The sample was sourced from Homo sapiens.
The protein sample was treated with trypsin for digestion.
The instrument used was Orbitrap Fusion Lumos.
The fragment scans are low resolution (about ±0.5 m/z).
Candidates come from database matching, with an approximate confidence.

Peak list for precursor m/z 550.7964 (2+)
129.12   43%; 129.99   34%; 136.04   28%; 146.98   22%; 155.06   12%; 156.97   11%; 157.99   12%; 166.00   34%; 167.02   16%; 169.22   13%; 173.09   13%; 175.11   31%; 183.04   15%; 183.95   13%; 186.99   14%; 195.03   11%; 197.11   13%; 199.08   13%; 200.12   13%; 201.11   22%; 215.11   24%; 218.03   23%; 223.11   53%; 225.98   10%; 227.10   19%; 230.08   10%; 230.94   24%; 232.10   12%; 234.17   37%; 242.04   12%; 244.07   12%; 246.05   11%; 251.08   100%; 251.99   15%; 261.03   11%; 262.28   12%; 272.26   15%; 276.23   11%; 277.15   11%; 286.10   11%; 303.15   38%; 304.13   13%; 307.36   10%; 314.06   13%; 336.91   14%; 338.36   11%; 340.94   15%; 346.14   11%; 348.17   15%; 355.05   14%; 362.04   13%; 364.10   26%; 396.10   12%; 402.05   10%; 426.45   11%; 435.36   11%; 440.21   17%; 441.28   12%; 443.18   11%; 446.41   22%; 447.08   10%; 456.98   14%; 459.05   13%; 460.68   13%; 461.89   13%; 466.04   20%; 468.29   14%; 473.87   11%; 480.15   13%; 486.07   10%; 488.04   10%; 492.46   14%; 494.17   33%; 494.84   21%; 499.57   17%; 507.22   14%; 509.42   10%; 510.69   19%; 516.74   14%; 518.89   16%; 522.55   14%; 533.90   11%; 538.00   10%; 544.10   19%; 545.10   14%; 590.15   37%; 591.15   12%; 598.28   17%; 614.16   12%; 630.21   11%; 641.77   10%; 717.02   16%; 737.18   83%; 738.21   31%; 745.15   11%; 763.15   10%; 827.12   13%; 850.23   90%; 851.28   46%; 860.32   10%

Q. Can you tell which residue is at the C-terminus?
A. Arginine, written R.

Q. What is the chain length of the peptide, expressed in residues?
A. Residue count: 9.

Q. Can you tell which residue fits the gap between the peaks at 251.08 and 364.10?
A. gap=113.02; residue=leucine or isoleucine (L/I); residue mass=113.08

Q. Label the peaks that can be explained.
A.
y(1)+ +R	175.11
y(2)+ +Q	303.15
y(5)+ +ASE	590.15
y(6)+ +F	737.18
y(7)+ +L	850.23
y(8)++ +H	494.17
b(2)+ +LH	251.08
b(3)+ +L	364.10
y(1)-H2O+	156.97
b(3)-H2O+	346.14
a(2)+	223.11
y(5)+ iso1	591.15
y(6)+ iso1	738.21
y(7)+ iso1	851.28

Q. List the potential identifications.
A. LHLFASEQR
Posterior probability: 0.99

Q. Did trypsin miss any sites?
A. Count: 0.

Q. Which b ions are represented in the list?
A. b2 and b3.

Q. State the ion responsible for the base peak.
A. You are looking at b(2)+ at m/z 251.08, which corresponds to the first 2 residues (LH), charge 1+.

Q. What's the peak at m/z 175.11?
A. The peak at m/z 175.11 is y(1)+: the last residue (R), charge 1+.